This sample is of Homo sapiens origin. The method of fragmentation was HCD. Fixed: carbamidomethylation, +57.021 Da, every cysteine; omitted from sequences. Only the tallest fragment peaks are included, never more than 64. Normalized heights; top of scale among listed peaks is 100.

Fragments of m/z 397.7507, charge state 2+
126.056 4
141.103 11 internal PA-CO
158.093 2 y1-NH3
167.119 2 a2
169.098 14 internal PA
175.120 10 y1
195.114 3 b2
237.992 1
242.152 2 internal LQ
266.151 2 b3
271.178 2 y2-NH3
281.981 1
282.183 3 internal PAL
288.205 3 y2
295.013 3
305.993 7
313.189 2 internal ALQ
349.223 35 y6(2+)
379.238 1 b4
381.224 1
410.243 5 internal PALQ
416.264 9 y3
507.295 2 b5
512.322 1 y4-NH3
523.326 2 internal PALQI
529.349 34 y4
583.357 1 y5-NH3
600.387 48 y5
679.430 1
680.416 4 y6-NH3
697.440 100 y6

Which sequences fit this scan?
PPALQIR
How sure: 0.99

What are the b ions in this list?
b2, b3, b4 and b5.